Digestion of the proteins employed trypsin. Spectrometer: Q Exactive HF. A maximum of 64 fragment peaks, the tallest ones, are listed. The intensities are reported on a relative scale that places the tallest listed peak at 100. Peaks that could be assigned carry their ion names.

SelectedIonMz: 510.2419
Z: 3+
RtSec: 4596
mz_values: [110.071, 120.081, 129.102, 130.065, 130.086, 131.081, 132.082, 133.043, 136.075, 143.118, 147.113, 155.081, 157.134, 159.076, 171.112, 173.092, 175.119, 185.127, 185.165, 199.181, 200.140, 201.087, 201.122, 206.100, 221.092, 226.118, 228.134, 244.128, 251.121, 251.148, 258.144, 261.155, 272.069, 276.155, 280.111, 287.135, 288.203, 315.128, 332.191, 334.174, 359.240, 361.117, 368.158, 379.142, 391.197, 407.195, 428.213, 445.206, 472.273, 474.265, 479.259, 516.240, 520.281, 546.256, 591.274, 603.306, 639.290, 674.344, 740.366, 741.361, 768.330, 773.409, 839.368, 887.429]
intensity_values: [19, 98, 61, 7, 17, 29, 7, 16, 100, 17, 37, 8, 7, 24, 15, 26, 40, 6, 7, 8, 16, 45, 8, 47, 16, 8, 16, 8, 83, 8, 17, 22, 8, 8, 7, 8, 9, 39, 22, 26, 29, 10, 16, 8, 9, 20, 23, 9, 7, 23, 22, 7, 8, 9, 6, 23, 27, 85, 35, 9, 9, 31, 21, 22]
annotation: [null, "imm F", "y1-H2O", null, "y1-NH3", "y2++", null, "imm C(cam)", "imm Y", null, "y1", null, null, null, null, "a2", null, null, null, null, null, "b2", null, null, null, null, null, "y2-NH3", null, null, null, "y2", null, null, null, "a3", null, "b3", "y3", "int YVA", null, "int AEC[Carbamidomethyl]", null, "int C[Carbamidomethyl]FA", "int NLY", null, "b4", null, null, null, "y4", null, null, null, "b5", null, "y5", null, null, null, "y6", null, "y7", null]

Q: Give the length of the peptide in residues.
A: Number of residues: 13.

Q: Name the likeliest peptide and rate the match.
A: AENLYVAEC[Carbamidomethyl]FANK (confidence 0.99)